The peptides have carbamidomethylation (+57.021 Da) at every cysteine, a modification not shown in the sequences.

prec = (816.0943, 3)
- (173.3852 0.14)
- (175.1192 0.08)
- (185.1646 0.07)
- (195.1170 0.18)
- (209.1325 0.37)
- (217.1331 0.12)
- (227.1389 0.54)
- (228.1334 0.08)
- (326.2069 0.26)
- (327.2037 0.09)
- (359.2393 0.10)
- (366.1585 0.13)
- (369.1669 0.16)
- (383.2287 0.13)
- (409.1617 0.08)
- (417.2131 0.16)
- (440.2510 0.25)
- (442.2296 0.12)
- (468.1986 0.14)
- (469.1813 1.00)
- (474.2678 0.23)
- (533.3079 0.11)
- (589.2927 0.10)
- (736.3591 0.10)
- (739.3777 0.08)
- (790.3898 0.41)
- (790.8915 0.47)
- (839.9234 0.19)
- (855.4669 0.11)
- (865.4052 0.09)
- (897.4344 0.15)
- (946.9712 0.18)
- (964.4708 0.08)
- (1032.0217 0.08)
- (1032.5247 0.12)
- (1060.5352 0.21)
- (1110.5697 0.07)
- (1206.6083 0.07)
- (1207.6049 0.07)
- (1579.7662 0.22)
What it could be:
1. (+43.01)-AIVGGLVDVPFENKVEFDDLAR: fairly high
Modifications: carbamylation on the N-terminus; Chemical formula: C110H172N28O35; Error: +2.9 ppm; Matched intensity: 42%; Bonds covered: 15 of 21
Peak identities:
- (173.3852 0.14) <?>
- (175.1192 0.08) <y1>
- (185.1646 0.07) <?>
- (195.1170 0.18) <?>
- (209.1325 0.37) <?>
- (217.1331 0.12) <?>
- (227.1389 0.54) <?>
- (228.1334 0.08) <b2>
- (326.2069 0.26) <?>
- (327.2037 0.09) <b3>
- (359.2393 0.10) <y3>
- (366.1585 0.13) <?>
- (369.1669 0.16) <?>
- (383.2287 0.13) <?>
- (409.1617 0.08) <?>
- (417.2131 0.16) <?>
- (440.2510 0.25) <?>
- (442.2296 0.12) <?>
- (468.1986 0.14) <?>
- (469.1813 1.00) <?>
- (474.2678 0.23) <y4>
- (533.3079 0.11) <?>
- (589.2927 0.10) <y5>
- (736.3591 0.10) <y6>
- (739.3777 0.08) <?>
- (790.3898 0.41) <y13^2>
- (790.8915 0.47) <y13^2 M+1>
- (839.9234 0.19) <y14^2>
- (855.4669 0.11) <?>
- (865.4052 0.09) <y7>
- (897.4344 0.15) <y15^2>
- (946.9712 0.18) <y16^2>
- (964.4708 0.08) <y8>
- (1032.0217 0.08) <y18^2>
- (1032.5247 0.12) <y18^2 M+1>
- (1060.5352 0.21) <y19^2>
- (1110.5697 0.07) <?>
- (1206.6083 0.07) <y10>
- (1207.6049 0.07) <y10 M+1>
- (1579.7662 0.22) <y13>

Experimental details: The sample: organism: human gut microbiota; material: fecal microbes (stool). Protein digestion was performed with trypsin. Fragment spectra were generated by HCD and measured on Orbitrap Fusion.